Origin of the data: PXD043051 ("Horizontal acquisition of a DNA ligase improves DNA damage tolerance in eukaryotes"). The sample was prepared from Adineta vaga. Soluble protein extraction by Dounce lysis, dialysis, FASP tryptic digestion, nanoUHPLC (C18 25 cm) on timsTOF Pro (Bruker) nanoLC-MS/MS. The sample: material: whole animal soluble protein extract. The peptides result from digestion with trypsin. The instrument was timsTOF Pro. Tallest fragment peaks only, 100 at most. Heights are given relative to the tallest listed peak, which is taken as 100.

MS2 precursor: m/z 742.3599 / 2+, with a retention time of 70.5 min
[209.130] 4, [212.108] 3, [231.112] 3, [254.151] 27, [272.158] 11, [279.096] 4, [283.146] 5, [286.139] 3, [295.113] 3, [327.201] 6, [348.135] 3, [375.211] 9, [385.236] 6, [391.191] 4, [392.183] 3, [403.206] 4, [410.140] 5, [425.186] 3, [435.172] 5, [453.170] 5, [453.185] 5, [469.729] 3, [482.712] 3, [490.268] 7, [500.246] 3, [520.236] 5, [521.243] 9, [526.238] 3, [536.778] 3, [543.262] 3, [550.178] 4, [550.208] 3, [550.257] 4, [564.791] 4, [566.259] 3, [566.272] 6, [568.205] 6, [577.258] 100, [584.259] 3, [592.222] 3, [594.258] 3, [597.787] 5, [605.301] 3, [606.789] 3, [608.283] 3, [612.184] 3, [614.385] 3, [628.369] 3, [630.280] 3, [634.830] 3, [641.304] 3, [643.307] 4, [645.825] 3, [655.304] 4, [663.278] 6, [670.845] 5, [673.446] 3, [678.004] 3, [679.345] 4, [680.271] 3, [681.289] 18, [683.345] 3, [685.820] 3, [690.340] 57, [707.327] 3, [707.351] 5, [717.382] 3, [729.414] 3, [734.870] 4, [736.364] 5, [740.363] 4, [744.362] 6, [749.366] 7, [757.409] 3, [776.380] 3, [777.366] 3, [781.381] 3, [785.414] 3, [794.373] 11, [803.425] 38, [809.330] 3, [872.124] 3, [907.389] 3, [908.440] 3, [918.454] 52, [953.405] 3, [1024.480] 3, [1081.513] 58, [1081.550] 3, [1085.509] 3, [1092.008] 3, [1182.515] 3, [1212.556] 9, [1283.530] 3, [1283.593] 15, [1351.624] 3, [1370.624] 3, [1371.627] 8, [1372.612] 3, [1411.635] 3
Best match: ISAMYDLIGETDR [likely, 70%]; ISAMYDLLGETDR [long shot, 30%]
What each peak is, assuming the first: b3-H2O 254.151; b3 272.158; YD internal 279.096; MY internal 295.113; y3 391.191; YDL internal 392.183; b4 403.206; MYD internal 410.140; y4 520.236; b5 566.259; y5 577.258; y10 2+ 606.789; b6-H2O 663.278; b6 681.289; y12 2+ 685.820; y6 690.340; y7-H2O 785.414; b7 794.373; y7 803.425; y8 918.454; y9 1081.513; y10 1212.556; y11 1283.593; y12 1370.624